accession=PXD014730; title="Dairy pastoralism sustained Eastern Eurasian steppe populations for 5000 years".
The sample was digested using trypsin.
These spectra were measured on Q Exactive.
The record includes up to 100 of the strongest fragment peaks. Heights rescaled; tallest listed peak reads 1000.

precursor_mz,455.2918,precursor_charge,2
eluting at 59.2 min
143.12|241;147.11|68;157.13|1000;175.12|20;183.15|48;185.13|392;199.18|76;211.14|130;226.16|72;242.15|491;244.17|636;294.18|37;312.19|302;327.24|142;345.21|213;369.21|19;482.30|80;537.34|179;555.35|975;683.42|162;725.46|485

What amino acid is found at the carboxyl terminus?
Lysine, written K.

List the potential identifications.
ALGIPLTPK (confident)

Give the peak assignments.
[(147.11, "y1"), (157.13, "a2"), (183.15, "internal-IP-28"), (185.13, "b2"), (211.14, "internal-IP"), (226.16, "y2-18"), (242.15, "b3"), (244.17, "y2"), (294.18, "internal-PLT-18"), (312.19, "internal-PLT"), (345.21, "y3"), (537.34, "y5-18"), (555.35, "y5"), (725.46, "y7")]

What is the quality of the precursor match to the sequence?
Against the calculated m/z of 455.2920, the error is -0.5 ppm.

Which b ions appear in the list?
b2 and b3.

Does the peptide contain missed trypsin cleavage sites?
It has none.

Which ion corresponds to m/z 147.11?
The signal at m/z 147.11 corresponds to y1, namely the last residue (K), charge 1+.